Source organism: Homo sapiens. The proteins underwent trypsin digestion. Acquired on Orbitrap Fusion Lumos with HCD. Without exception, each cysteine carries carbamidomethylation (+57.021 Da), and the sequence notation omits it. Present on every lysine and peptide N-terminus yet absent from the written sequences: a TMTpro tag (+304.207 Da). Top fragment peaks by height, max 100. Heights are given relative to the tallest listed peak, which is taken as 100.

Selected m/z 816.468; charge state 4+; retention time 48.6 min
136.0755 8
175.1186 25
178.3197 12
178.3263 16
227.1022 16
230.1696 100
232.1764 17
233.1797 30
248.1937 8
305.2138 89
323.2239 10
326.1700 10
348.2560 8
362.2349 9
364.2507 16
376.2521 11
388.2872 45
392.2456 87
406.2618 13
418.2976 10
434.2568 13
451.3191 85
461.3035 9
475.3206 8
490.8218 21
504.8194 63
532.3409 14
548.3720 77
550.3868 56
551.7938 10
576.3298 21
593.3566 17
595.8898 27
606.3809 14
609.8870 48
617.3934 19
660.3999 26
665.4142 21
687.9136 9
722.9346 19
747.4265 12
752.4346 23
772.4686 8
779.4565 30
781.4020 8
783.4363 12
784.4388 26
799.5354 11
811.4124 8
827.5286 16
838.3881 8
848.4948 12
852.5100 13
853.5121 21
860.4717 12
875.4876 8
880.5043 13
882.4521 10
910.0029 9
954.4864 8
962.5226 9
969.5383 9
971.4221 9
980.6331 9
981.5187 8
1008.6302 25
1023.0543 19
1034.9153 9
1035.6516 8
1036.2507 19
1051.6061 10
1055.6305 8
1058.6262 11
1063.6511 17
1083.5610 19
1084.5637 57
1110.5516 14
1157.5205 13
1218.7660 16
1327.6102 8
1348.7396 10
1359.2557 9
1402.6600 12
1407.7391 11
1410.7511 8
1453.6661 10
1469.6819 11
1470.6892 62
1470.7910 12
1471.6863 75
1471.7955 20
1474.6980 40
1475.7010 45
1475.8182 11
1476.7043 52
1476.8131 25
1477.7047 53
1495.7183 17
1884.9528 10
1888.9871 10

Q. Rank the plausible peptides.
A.
* SPSKPLPEVTDEYKNDVK (confident)

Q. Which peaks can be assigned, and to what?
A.
ion	m/z
y1	451.3191
y2	550.3868
y3	665.4142
y4	779.4565
y5^2	606.3809
y6^2	687.9136
y7^2	752.4346
y9^2	860.4717
y10^2	910.0029
y12^2	1023.0543
b1	392.2456
b3	576.3298
b4	1008.6302
b4^2	504.8194
b6	1218.7660
b6^2	609.8870
b8^2	722.9346
b9^2	772.4686
b11^2	880.5043
b16-17^2	1348.7396
a1	364.2507
a2	461.3035
a4	980.6331
int PEV	326.1700
int PSK	617.3934
int PSKPL	827.5286
immonium Y	136.0755
tag ion	305.2138

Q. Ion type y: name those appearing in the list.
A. y1, y2, y3, y4, y5, y6, y7, y9, y10 and y12.